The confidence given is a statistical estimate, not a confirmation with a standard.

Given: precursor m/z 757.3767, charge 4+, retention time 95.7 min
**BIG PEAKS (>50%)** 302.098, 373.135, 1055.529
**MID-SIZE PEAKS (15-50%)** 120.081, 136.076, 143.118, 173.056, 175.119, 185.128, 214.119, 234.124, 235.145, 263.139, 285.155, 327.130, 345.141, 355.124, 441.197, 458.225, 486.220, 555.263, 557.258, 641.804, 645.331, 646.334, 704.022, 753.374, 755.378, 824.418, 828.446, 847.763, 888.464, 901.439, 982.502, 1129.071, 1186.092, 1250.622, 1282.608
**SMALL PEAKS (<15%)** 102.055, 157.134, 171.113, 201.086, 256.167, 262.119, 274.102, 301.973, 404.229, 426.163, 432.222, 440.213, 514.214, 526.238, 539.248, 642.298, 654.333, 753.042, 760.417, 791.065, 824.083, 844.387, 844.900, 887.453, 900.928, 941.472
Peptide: N[Deamidated]GEALAVNFPLVLHHMPDESVTVENHR, confident, 98%
Modified residues: deamidation on N1
Molecular formula: C132H204N38O42S
Error: +2.0 ppm
Matched intensity: 72%
Backbone bonds with an ion: 16 of 26
Residues whose order the peaks leave open: N1-G2, P10-V12, H14-M16, P17-E19, S20-V21, E24-H26
Annotated peaks: 1055.529 -> y18^2; 373.135 -> b4; 302.098 -> b3; 285.155 -> AVN internal; 755.378 -> y6; 486.220 -> b5; 234.124 -> NF-CO internal; 557.258 -> b6; 704.022 -> y18^3; 214.119 -> VN internal; 458.225 -> a5; 173.056 -> b2; 753.374 -> y19^3 M+1; 120.081 -> F immonium; 355.124 -> b4-H2O; 1282.608 -> y11; 847.763 -> y22^3; 641.804 -> y11^2; 824.418 -> y21^3 M+1; 185.128 -> AL internal; 555.263 -> y4; 345.141 -> a4; 1129.071 -> y19^2; 175.119 -> y1; 1186.092 -> y20^2; 143.118 -> AV-CO internal; 753.042 -> y19^3; 654.333 -> y5; 844.387 -> y14^2; 262.119 -> NF internal; 256.167 -> ALA internal; 432.222 -> AVNF internal; 171.113 -> AV internal; 824.083 -> y21^3; 157.134 -> AL-CO internal; 102.055 -> E immonium; 274.102 -> a3; 791.065 -> y20^3; 539.248 -> b6-H2O; 201.086 -> EA internal; 941.472 -> y8; 900.928 -> y15^2

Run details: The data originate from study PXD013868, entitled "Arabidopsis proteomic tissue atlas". The sample was obtained from Arabidopsis thaliana. Experimental condition: strain: Columbia-0; genotype: wild type. Proteins were subjected to digestion with trypsin. Spectra were recorded on Q Exactive HF using HCD fragmentation.